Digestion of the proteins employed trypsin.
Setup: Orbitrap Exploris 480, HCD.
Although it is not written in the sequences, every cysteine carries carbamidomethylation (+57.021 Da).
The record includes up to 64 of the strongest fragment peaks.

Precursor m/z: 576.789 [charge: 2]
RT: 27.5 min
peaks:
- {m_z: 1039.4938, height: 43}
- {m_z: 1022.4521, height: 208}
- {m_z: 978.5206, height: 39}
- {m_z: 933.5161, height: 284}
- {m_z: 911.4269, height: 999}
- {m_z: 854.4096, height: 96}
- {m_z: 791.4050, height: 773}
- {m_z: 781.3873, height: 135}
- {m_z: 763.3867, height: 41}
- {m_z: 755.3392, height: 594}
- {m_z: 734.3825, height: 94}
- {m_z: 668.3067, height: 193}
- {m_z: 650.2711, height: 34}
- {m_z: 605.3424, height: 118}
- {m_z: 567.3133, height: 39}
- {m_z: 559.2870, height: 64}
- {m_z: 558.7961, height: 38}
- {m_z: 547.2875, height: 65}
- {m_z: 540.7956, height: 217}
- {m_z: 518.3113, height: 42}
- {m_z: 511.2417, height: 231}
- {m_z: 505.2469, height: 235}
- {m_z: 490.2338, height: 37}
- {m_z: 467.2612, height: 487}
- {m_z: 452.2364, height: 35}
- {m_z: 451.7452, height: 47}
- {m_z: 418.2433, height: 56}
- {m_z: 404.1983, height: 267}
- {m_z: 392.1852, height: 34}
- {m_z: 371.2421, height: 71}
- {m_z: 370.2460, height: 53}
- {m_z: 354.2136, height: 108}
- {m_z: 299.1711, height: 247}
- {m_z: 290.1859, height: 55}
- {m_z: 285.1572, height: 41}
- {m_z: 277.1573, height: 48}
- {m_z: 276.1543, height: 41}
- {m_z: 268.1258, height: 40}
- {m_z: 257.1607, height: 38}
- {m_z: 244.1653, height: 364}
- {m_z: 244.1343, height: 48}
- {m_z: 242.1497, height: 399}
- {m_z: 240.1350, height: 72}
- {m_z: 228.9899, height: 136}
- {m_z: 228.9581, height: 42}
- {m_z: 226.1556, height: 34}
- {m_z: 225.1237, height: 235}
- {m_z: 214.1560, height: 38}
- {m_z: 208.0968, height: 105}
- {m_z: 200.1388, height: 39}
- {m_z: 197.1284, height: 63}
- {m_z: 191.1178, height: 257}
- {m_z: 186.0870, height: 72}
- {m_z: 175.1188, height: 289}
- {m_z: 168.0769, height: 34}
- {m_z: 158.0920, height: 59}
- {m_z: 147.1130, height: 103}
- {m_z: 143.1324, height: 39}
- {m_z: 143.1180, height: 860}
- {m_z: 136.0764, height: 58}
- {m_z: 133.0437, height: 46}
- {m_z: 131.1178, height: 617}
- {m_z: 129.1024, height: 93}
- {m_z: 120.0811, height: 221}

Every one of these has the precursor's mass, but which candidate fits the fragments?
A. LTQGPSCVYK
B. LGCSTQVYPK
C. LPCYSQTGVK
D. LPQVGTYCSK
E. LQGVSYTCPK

Candidate E, LQGVSYTCPK. Looking at matched b and y ions, we get 2 for A, 3 for B, 2 for C, 2 for D and 11 for E.

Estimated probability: 99%
Annotated peaks:
- y8, 911.4269
- y6, 755.3392
- b5-H2O, 467.2612
- b2, 242.1497
- y2, 244.1653
- y3, 404.1983
- b3, 299.1711
- y4, 505.2469
- b2-NH3, 225.1237
- y9-H2O^2, 511.2417
- y9-NH3, 1022.4521
- y5, 668.3067
- y1, 147.1130
- y7, 854.4096
- y1-H2O, 129.1024
- internal QG, 186.0870
- internal QG-CO, 158.0920
- immonium Y, 136.0764
- immonium C(cam), 133.0437
- y9, 1039.4938
- internal QGV, 285.1572
- a2, 214.1560
- y2-H2O, 226.1556